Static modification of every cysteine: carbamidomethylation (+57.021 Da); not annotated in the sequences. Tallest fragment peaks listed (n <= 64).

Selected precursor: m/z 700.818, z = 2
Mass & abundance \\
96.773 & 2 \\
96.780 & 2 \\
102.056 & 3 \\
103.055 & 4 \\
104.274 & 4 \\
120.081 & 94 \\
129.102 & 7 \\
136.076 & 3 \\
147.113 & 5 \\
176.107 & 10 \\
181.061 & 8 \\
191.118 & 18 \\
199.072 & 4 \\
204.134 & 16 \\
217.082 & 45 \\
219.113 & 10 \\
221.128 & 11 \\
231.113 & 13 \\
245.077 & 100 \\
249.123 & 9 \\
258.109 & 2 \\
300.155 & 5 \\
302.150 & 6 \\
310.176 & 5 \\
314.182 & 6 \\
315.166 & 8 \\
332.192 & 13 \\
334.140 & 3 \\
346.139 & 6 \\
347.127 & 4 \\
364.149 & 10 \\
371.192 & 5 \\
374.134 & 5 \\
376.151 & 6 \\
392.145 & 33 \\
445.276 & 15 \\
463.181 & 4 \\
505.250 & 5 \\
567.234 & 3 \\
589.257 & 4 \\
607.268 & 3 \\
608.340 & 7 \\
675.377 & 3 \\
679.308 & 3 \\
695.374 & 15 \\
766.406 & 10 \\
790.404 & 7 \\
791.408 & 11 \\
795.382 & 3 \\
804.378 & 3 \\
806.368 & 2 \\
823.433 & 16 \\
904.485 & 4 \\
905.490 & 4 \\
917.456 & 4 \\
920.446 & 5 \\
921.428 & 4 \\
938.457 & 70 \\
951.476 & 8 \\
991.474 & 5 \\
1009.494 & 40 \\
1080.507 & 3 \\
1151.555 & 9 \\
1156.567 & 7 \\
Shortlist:
1. DEFADGASYLQGK (0.99)
Modified residues: none
Chemical formula: C61H89N15O23
Calculated monoisotopic mass: 1399.6256 Da
Explained intensity: 76%
Bond coverage: 11 of 12
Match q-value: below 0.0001
Order taken from the database: D1-E2
Assignments: 147.11 y1 | 204.13 y2 | 332.19 y3 | 445.28 y4 | 608.34 y5 | 695.37 y6 | 766.41 y7 | 823.43 y8 | 938.46 y9 | 1009.49 y10 | 505.25 y10(2+) | 1156.57 y11 | 245.08 b2 | 392.15 b3 | 463.18 b4 | 129.10 y1-18 | 314.18 y3-18 | 315.17 y3-17 | 920.45 y9-18 | 921.43 y9-17 | 374.13 b3-18 | 217.08 a2 | 364.15 a3 | 191.12 int FA-28 | 219.11 int FA | 334.14 int FAD | 102.06 immonium E | 120.08 immonium F | 136.08 immonium Y

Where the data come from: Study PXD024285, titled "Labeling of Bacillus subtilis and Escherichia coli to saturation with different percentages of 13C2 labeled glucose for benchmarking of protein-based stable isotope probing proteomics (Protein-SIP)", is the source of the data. Species listed for the study: Escherichia coli and Bacillus subtilis subsp. subtilis 6051-HGW. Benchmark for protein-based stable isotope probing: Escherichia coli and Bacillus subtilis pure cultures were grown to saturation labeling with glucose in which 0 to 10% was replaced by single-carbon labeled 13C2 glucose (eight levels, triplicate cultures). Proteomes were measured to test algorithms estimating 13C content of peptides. Experimental condition: strain: K12; material: cells; medium: M9 minimal medium with glucose; treatment: glucose-2-13C labeling; dose: 0% 13C2 glucose (natural abundance). The protein sample was treated with trypsin for digestion. These are HCD spectra acquired on Q Exactive Plus.